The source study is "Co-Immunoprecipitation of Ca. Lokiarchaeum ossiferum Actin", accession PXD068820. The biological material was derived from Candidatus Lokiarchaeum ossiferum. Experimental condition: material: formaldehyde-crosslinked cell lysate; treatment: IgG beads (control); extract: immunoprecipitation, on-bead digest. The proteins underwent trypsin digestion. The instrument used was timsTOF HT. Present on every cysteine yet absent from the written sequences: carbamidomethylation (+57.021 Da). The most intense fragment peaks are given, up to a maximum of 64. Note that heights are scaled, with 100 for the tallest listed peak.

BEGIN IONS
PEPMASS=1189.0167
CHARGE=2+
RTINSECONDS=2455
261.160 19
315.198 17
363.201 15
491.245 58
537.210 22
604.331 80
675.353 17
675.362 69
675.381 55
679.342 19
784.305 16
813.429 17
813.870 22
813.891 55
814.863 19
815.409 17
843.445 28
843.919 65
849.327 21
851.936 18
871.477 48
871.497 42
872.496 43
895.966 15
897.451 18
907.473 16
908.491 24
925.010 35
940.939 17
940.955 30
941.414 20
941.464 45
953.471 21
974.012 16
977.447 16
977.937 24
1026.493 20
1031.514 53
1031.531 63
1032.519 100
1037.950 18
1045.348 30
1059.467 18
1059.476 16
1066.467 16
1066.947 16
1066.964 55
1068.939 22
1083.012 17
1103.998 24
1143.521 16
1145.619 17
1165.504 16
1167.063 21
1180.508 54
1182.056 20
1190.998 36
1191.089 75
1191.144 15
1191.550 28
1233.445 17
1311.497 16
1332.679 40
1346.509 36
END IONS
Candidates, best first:
#1 VCYNCSTCSTICPVALETGGK (0.99)
Molecular formula: C96H157N27O35S4
Mass error: -1.3 ppm
Bond coverage: 11 of 20
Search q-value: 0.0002
Protein: 4Fe-4S ferredoxin-type domain-containing protein (NEF87_003526, A0ABY6HV20)
Observed mass: 2376.019 Da
Residues whose order the peaks leave open: V1-C2, C5-C8, S9-T10, P13-V14, E17-T18, G19-K21
Fragment annotation: y_3 +GGK at 261.160 | y_5 +ET at 491.245 | y_6 +L at 604.331 | y_7 +A at 675.362 | y_9 +PV at 871.497 | y_10 +C at 1031.514 | y_13 +STI at 1332.679 | y_18++ at 977.937 | y_19++ +Y at 1059.467 | b_4 at 537.210 | b_8 at 1045.348 | b_10 +ST at 1233.445 | b_11 +I at 1346.509 | precursor-NH3++ at 1180.508 | y_9 isotope at 872.496